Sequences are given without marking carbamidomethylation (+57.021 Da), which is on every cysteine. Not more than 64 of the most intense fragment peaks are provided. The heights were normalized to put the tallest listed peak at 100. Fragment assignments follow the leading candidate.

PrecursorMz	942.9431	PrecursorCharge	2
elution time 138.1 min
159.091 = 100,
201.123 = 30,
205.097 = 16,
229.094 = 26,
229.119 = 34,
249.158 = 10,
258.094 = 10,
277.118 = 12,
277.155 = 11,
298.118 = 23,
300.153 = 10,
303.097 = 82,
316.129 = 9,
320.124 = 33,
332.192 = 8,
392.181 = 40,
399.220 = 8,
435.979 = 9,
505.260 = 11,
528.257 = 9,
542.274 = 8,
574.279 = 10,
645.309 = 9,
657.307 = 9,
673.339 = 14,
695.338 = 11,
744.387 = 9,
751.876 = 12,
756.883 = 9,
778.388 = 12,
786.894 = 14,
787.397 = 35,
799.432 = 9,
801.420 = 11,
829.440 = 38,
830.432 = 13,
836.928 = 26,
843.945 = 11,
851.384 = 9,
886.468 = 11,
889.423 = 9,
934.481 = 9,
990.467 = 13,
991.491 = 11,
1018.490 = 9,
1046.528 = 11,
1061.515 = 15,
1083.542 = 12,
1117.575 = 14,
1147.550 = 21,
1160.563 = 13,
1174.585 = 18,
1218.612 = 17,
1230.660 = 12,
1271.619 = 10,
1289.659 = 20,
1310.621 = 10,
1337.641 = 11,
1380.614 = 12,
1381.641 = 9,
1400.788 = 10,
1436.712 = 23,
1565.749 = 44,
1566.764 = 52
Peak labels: [(320.124, "y2 +WD"), (1380.614, "y12"), (229.119, "b2 +DL"), (392.181, "b3 +Y"), (505.260, "b4 +L"), (1046.528, "b9"), (1117.575, "b10 +A"), (1218.612, "b11 +T"), (1289.659, "b12 +A"), (1436.712, "b13 +F"), (1565.749, "b14 +E"), (744.387, "b7-18"), (1271.619, "b12-18"), (201.123, "a2"), (159.091, "Imm-W"), (1566.764, "b14 M+1")]
Call: DLYLASVFHATAFEWD
How sure: 0.99
Also possible: n/a
Modifications: none | Calculated monoisotopic mass: 1883.8730 Da | Error: -0.7 ppm | Bond coverage: 9 of 15 | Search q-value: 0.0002 | Measured neutral mass: 1883.872 Da | Peptide ends: one end was not made by the enzyme | Residues the ladder does not order: D1-L2, A5-H9, W15-D16

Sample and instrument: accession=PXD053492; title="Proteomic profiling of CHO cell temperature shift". Sample organism: Cricetulus griseus. Enzyme used for proteolysis: trypsin. MS2 spectra: HCD, acquired on Orbitrap Eclipse.